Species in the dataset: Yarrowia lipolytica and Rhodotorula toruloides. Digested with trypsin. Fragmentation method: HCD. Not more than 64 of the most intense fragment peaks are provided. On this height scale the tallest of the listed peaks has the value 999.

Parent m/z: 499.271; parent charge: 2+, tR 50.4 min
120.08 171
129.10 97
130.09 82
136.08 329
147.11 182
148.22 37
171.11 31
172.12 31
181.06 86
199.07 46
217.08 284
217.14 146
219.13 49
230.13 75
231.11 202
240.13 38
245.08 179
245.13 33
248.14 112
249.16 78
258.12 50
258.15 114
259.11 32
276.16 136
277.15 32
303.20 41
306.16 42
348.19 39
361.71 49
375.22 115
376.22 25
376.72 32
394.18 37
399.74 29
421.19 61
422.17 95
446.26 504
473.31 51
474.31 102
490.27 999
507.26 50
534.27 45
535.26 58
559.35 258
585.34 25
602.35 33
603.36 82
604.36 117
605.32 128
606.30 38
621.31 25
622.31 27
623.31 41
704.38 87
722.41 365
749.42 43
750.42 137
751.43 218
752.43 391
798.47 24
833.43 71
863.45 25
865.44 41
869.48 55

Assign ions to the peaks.
120.08  Imm-F
129.10  y1-H2O
130.09  y1-NH3
136.08  Imm-Y
147.11  y1
171.11  int(AV)
248.14  a2
249.16  int(YI-CO)
258.12  b2-H2O
258.15  y2-H2O
259.11  b2-NH3
276.16  y2
277.15  int(YI)
348.19  int(YIA)
361.71  y6++
375.22  y3
421.19  b3-H2O
422.17  b3-NH3
446.26  y4
490.27  precursor-H2O++
534.27  b4-H2O
535.26  b4-NH3
559.35  y5
704.38  b6-H2O
722.41  y6
833.43  b7-H2O
869.48  y7

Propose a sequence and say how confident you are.
* QFYIAVEK, confident, 99%

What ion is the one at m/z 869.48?
Peak at m/z 869.48, assigned y7: the last 7 residues (FYIAVEK), charge 1+.

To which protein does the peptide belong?
ATP-dependent RNA helicase eIF4A (FGENESH: predicted gene_4.63, A0A0K3CGW5, Rhodotorula toruloides), residues 258 to 265; the same sequence is also encoded elsewhere (other genes: 1).

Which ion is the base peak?
The ion precursor-H2O++ accounts for m/z 490.27: the whole peptide after loss of water.